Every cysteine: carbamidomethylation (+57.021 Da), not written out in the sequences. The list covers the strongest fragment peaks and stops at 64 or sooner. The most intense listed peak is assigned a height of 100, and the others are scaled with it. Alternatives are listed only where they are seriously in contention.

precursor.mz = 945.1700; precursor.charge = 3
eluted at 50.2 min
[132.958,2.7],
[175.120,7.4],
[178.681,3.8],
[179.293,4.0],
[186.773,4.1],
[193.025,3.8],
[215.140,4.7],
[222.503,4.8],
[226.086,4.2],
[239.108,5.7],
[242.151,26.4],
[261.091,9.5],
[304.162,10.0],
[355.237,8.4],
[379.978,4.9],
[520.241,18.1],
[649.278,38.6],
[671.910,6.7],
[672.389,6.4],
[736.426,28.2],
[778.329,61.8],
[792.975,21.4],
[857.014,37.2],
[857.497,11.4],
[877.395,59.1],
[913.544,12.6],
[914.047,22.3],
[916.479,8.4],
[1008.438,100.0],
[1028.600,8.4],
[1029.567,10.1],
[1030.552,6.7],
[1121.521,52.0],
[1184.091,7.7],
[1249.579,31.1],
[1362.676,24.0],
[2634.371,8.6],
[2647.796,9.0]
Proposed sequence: LQLLNHRPVTAVEIQLMVEESEER - 99%
PTMs: none
Precursor mass error: +2.7 ppm
Share of listed intensity explained: 83%
Bond coverage: 13 of 23
Protein match: DNA-directed RNA polymerase III subunit RPC9 (CRCP, O75575)
Position in protein: 84-107
Taxon: Homo sapiens
Matched peaks: 1008.44: y8, 778.33: y6, 877.40: y7, 1121.52: y9, 649.28: y5, 857.01: b15^2, 1249.58: y10, 736.43: b13^2, 242.15: b2, 1362.68: y11, 914.05: b16^2 13C, 792.98: b14^2, 520.24: y4, 913.54: b16^2, 304.16: y2, 1028.60: b18^2, 355.24: b3, 175.12: y1, 671.91: b12^2

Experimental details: This sample is of Homo sapiens origin. Protease for the digest: trypsin. Fragmentation technique: HCD.